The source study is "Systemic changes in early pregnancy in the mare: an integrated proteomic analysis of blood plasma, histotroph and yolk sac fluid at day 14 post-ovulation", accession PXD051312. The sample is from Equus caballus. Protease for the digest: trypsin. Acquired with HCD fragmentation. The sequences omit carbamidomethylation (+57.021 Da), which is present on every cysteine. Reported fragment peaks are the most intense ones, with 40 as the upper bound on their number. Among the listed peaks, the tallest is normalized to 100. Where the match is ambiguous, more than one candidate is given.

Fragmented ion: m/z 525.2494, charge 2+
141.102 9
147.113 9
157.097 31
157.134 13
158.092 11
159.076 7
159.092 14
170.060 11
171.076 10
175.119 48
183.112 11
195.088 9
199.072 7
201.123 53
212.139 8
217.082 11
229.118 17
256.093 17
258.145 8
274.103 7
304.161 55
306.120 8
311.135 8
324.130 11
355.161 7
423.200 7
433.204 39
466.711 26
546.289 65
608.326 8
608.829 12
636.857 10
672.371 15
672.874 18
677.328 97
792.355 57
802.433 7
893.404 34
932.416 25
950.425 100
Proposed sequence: VGTDMLEER
Assignment confidence: 99%
Modified residues: none
Explained intensity: 71%
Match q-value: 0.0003
Neutral mass: 1048.484 Da
Fragment assignments: y1 = 175.119, y2 = 304.161, y3 = 433.204, y4 = 546.289, y5 = 677.328, y6 = 792.355, y7 = 893.404, y8 = 950.425, b2 = 157.097, b3 = 258.145, y1-NH3 = 158.092, y8-H2O = 932.416, y8-H2O++ = 466.711, b4-H2O = 355.161, internal GT = 159.076, internal TD-H2O = 199.072, internal TD = 217.082, internal GTD-H2O = 256.093, internal GTD = 274.103